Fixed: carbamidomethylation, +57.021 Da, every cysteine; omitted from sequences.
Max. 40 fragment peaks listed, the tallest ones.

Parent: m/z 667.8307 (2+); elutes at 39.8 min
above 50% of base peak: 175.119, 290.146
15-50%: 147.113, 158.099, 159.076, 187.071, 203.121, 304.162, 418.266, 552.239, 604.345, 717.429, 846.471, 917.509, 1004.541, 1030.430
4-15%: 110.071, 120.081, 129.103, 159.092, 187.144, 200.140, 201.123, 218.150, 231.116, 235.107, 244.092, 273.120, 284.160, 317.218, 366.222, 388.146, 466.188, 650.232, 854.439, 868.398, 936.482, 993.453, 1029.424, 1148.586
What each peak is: {"147.11": "y1", "317.22": "y3", "418.27": "y4", "604.35": "y5", "717.43": "y6", "846.47": "y7", "917.51": "y8", "1004.54": "y9", "1148.59": "y11", "187.07": "b2", "244.09": "b3", "129.10": "y1-H2O", "159.08": "a2", "159.09": "imm. W"}
Candidates, best first:
  ADGSSAELWTGLK, 99%
Formula: C58H91N15O21 | Error: -3.4 ppm | Intensity explained: 26% | Protein: Selenoprotein H (SELENOH, A0AAA9TXF1) | Location: 86-98 | Organism: Bos taurus | Observed mass: 1333.647 Da

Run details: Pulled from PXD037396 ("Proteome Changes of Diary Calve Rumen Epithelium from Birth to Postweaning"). Sample source (organism): Bos taurus. Recorded for this sample: strain: Holstein; material: rumen epithelium. Digestion enzyme: trypsin. Acquisition details: instrument Q Exactive HF, fragmentation HCD.